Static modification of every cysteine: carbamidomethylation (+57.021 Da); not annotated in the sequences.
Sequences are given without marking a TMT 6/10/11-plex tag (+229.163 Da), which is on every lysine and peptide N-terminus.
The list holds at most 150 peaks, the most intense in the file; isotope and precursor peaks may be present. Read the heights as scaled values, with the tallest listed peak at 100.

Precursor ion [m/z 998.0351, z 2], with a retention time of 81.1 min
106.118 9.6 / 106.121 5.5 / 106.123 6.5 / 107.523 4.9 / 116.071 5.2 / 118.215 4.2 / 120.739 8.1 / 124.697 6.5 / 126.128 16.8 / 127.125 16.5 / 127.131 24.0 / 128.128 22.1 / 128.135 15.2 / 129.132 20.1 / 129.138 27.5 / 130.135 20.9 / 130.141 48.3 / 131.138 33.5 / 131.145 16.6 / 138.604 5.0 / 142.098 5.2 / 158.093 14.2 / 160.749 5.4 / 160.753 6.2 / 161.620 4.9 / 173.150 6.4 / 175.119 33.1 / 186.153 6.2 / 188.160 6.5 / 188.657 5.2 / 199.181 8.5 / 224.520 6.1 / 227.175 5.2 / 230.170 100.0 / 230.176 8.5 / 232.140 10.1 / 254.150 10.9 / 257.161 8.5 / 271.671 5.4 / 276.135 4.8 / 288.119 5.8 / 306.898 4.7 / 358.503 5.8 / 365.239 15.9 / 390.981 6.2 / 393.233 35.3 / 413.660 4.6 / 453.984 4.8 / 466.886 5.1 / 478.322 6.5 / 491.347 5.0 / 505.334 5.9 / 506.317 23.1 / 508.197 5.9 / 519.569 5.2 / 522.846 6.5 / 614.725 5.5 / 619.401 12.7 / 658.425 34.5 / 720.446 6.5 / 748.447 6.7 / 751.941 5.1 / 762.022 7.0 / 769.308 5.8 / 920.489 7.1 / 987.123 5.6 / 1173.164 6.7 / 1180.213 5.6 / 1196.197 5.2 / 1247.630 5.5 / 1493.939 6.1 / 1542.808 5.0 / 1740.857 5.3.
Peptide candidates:
  YLLEGDNSTDASLIVR [high]
Modified residues: only the fixed ones
Molecular formula: C84[13C]4H144N21[15N]O30
Calculated mass: 1994.0523 Da
Precursor mass error: +1.7 ppm
Bond coverage: 7 of 15
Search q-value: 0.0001
Source protein: Proteasome assembly chaperone 2 (Dmel\CG12321, Q9VEC2)
Interpreted peaks: 126.128: reporter, 127.125: reporter, 127.131: reporter, 128.128: reporter, 128.135: reporter, 129.132: reporter, 129.138: reporter, 130.135: reporter, 130.141: reporter, 131.138: reporter, 131.145: reporter, 158.093: y1-NH3, 175.119: y1, 230.170: cleaved tag, 257.161: y2-NH3, 288.119: internal TDA, 365.239: a1, 393.233: b1, 478.322: a2, 506.317: b2, 619.401: b3, 658.425: y6, 720.446: a4, 748.447: b4, 920.489: b6, 1247.630: y12

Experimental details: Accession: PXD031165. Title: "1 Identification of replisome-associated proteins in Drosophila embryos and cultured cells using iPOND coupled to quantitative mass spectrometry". The analysed material came from Drosophila melanogaster. The proteins were cleaved with trypsin. Fragmentation by HCD.